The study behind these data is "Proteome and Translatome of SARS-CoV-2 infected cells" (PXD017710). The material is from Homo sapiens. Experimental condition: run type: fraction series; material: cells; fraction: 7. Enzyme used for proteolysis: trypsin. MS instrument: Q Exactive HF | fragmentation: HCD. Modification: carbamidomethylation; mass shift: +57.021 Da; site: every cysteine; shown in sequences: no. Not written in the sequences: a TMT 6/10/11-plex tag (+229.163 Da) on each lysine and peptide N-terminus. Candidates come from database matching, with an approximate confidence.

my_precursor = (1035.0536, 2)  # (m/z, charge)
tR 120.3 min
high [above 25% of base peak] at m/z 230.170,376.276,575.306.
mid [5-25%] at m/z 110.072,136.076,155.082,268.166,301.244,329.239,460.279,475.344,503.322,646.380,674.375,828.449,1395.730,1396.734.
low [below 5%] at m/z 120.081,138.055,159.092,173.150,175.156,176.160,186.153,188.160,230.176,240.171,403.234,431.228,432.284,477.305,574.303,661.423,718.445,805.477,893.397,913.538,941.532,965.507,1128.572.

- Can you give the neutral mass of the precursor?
  2068.093 Da, which is the difference m/z − 1.00728 multiplied by 2.

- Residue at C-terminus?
  That is lysine (K).

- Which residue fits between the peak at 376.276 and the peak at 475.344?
  The distance between the peaks is 99.068, which fits the residue mass of valine (V), 99.068.

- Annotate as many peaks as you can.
  y1: 376.28
y2: 475.34
y3: 661.42
y4: 718.45
y5: 805.48
y6: 965.51
y7: 1128.57
y10: 1395.73
b1: 329.24
b2: 460.28
b3: 575.31
b4: 674.38
b6: 828.45
b7: 941.53
a1: 301.24
a2: 432.28
a4: 646.38
a7: 913.54
internal PG: 155.08
internal PGL: 268.17
internal PGLY: 431.23
imm. Y: 136.08
imm. W: 159.09
intact tag: 230.17
y10 isotope: 1396.73

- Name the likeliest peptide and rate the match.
  1. VMDVPGLYCSGWVK (firm)

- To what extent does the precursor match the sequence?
  By calculation the m/z is 1035.0518, which means an error of +1.7 ppm.

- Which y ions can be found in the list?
  y1, y2, y3, y4, y5, y6, y7 and y10.